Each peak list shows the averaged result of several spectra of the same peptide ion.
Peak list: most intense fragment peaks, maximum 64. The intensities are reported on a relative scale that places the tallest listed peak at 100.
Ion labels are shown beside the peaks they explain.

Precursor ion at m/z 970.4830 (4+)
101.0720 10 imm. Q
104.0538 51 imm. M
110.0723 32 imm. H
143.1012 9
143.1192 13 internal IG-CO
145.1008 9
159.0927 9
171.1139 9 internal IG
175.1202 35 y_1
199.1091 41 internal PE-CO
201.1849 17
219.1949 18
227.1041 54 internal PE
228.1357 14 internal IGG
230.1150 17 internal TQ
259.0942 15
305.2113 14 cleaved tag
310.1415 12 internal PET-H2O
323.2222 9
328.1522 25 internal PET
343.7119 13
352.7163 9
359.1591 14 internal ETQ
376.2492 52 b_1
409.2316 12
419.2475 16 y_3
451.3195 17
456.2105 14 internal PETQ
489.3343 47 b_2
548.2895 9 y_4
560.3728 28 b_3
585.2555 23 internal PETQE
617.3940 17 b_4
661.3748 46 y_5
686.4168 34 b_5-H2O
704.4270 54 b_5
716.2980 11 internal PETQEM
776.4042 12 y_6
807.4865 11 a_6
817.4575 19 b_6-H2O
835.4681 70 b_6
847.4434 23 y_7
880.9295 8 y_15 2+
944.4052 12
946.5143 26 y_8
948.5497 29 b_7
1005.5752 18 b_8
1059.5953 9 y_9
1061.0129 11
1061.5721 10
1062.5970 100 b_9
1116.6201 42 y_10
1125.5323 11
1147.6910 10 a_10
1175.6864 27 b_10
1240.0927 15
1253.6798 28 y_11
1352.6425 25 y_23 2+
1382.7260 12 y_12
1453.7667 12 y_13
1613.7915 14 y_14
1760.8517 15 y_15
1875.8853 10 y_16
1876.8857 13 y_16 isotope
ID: (itraq8)-AIAGSMIGGIPETQEMLDFC(cam)AEHGIVADIEMIR
Certainty: 0.99
Chemical formula: C160[13C]7H272N43[15N]O53S4 | Explained intensity: 86% | Protein: Aldehyde reductase YahK (yahK, P75691) | Position in protein: 288-320 | Species: Escherichia coli | Stretches of unproven order: P11-L17, M31-I32

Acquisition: The sample was prepared from Escherichia coli. Acquired with HCD fragmentation.